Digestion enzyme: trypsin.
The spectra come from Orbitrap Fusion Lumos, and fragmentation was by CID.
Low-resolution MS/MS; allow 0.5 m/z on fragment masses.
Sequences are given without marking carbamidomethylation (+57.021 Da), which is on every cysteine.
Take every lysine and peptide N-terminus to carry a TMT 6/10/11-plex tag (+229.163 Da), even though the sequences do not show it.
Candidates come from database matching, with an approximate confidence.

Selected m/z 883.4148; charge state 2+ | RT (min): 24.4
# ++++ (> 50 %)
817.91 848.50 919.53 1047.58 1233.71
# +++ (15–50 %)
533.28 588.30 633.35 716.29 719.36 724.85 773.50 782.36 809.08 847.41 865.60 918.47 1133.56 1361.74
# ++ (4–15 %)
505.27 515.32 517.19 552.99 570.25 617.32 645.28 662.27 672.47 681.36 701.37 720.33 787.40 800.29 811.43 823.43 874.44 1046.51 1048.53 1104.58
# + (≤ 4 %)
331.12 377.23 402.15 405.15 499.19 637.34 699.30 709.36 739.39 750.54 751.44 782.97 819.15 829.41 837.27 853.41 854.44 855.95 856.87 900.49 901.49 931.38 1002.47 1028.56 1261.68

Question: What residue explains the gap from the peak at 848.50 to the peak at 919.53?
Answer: Gap: 71.03 | Match: alanine (A) | Residue mass: 71.04

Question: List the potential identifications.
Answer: M[+15.9949]QQSQAQGEQSDAL, confident, 99%

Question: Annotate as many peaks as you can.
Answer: 377.23 b1, 405.15 y4, 505.27 b2, 515.32 y5-H2O, 533.28 y5, 633.35 b3, 645.28 y6-NH3, 662.27 y6, 701.37 y7-H2O, 719.36 y7, 829.41 y8-H2O, 847.41 y8, 848.50 b5, 874.44 precursor-H2O^2+, 900.49 y9-H2O, 918.47 y9, 919.53 b6, 1028.56 y10-H2O, 1046.51 y10, 1047.58 b7, 1048.53 b7 M+1, 1104.58 b8, 1133.56 y11, 1233.71 b9, 1261.68 y12, 1361.74 b10

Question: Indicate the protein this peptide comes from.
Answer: Septin-1 (SEPTIN1, Q8WYJ6), residues 359 to 372.

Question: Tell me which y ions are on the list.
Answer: y4, y5, y6, y7, y8, y9, y10, y11 and y12.

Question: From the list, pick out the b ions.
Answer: b1, b2, b3, b5, b6, b7, b8, b9 and b10.